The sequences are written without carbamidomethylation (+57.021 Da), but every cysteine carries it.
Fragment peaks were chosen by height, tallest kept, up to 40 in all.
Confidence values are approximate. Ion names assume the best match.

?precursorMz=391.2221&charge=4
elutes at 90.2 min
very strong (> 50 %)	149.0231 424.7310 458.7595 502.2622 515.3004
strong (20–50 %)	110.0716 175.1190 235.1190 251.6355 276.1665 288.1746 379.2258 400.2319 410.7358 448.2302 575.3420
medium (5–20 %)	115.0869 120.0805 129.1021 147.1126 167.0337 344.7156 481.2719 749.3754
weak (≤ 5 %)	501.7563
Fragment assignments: 175.1190 (y1 +R) | 276.1665 (y2 +T) | 502.2622 (y4 +PE) | 251.6355 (y4++) | 575.3420 (b5) | 288.1746 (b5++) | 344.7156 (b6++ +I) | 424.7310 (b7++ +C) | 481.2719 (b8++ +L) | 110.0716 (immonium H)
Plausible peptides:
  IRPAHICLVPETR (confidence 0.99)
Elemental formula: C68H116N22O18S
Calculated monoisotopic mass: 1560.8559 Da
Precursor error: +2.2 ppm
From protein: Pyridoxine 5'-phosphate synthase (pdxJ, Q88MY2)
Precursor neutral mass: 1560.859 Da

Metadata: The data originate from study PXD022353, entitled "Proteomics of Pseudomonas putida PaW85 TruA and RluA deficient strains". Sample organism: Pseudomonas putida KT2440. Sample conditions: strain: PaW85 (KT2440 isogenic); material: whole cells; genotype: wild type; medium: M9 glucose + casamino acids; time: mid-log phase. Digestion protease: trypsin. Note that the instrument was LTQ Orbitrap XL.